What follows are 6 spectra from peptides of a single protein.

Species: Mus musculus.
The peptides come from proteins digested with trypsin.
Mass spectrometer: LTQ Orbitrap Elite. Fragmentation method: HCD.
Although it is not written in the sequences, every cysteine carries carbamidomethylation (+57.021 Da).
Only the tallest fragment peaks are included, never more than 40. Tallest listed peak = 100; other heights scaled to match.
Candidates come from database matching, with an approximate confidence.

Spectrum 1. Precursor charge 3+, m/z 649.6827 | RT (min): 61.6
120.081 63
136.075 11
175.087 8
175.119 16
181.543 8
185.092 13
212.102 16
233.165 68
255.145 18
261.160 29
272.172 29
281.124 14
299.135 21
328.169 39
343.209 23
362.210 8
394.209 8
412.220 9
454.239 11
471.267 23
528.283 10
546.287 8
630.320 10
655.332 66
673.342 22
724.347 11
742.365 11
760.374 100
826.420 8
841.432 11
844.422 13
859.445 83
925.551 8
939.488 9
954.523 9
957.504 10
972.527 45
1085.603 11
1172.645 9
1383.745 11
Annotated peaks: 175.119: y1 | 272.172: y2 | 343.209: y3 | 471.267: y4 | 673.342: y5 | 760.374: y6 | 859.445: y7 | 972.527: y8 | 1085.603: y9 | 1172.645: y10 | 1383.745: y12 | 261.160: b2 | 362.210: b3 | 255.145: y2-17 | 454.239: y4-17 | 742.365: y6-18 | 841.432: y7-18 | 954.523: y8-18 | 546.287: b5-18 | 844.422: b8-18 | 957.504: b9-18 | 233.165: a2 | 212.102: internal PN | 281.124: internal PNS-18 | 299.135: internal PNS | 412.220: internal PNSL | 120.081: imm F
Likeliest peptide: FLTTTPNSLLVSW[Oxidation]QAPR [90%]

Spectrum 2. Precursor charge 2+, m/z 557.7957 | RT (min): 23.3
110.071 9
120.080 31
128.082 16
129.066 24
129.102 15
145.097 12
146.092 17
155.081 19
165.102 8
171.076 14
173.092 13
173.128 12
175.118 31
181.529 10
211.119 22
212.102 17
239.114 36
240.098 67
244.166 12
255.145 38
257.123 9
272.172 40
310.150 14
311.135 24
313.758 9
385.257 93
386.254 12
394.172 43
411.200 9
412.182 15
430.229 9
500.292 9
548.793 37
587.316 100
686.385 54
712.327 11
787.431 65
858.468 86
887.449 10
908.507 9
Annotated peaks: 175.118: y1 | 272.172: y2 | 385.257: y3 | 587.316: y5 | 686.385: y6 | 787.431: y7 | 858.468: y8 | 257.123: b2 | 255.145: y2-17 | 239.114: b2-18 | 240.098: b2-17 | 310.150: b3-18 | 311.135: b3-17 | 411.200: b4-18 | 412.182: b4-17 | 712.327: b7-18 | 548.793: parent-18^2 | 145.097: internal AT-28 | 155.081: internal AT-18 | 173.092: internal AT
Likeliest peptide: QQATVSDIPR [99%]

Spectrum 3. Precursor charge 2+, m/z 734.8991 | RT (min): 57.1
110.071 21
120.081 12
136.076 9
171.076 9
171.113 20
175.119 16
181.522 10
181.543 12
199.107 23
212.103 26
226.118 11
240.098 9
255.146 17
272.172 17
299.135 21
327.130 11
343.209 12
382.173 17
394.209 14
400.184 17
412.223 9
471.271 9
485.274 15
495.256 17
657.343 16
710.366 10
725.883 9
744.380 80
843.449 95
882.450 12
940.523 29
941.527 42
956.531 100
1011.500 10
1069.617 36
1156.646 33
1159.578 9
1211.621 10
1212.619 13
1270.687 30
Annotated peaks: 175.119: y1 | 272.172: y2 | 343.209: y3 | 471.271: y4 | 657.343: y5 | 744.380: y6 | 843.449: y7 | 956.531: y8 | 1069.617: y9 | 1156.646: y10 | 1270.687: y11 | 199.107: b2 | 400.184: b4 | 255.146: y2-17 | 382.173: b4-18 | 495.256: b5-18 | 171.113: a2 | 212.103: internal PN | 299.135: internal PNS
Likeliest peptide: TPNSLLVSWQAPR [99%]

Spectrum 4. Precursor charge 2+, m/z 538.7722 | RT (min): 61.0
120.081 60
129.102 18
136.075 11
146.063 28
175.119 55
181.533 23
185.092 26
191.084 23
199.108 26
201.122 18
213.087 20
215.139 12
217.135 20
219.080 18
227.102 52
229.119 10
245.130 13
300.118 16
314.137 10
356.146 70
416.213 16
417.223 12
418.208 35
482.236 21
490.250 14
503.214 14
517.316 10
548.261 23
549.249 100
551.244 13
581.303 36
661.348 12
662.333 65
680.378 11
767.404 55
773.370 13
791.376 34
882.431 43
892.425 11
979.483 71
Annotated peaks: 175.119: y1 | 482.236: y4 | 581.303: y5 | 680.378: y6 | 767.404: y7 | 882.431: y8 | 979.483: y9 | 490.250: y9^2 | 300.118: internal PDS | 136.075: imm Y
Likeliest peptide: PPDSVVSGYR [99%]

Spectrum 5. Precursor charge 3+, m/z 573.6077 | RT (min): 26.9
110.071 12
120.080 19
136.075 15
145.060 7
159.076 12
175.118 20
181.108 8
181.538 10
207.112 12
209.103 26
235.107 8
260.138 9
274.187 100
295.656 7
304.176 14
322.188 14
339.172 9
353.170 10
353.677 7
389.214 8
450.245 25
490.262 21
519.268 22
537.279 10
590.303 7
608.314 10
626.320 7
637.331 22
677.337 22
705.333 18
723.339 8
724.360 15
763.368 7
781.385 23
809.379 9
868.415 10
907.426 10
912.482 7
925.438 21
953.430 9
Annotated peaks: 175.118: y1 | 274.187: y2 | 389.214: y3 | 490.262: y4 | 637.331: y5 | 724.360: y6 | 781.385: y7 | 868.415: y8 | 925.438: y9 | 209.103: b2 | 322.188: b3 | 450.245: b4 | 537.279: b5 | 608.314: b6 | 723.339: b7 | 353.677: y6-18^2 | 763.368: y7-18 | 907.426: y9-18 | 304.176: b3-18 | 519.268: b5-18 | 260.138: b5-18^2 | 590.303: b6-18 | 295.656: b6-18^2 | 705.333: b7-18 | 353.170: b7-18^2 | 181.108: a2 | 145.060: internal GS | 159.076: internal SA | 207.112: internal SF-28 | 235.107: internal SF | 110.071: imm H | 120.080: imm F
Likeliest peptide: HALQSAS[Formyl]AGSGSFTDVR [90%]

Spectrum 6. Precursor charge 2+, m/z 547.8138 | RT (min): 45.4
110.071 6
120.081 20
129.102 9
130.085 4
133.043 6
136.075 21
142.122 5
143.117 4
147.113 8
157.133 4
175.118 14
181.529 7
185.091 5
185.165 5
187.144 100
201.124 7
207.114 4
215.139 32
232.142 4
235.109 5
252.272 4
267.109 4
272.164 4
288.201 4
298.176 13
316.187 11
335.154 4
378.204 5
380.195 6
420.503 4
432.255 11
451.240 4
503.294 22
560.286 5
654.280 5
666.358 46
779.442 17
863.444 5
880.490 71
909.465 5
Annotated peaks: 175.118: y1 | 232.142: y2 | 432.255: y4 | 503.294: y5 | 666.358: y6 | 779.442: y7 | 880.490: y8 | 215.139: b2 | 316.187: b3 | 298.176: b3-18 | 187.144: a2 | 201.124: internal VT | 207.114: internal YA-28 | 235.109: internal YA | 378.204: internal TLY | 136.075: imm Y
Likeliest peptide: TITLYAVTGR [99%]

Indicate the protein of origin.
Fibronectin (Fn1, P11276).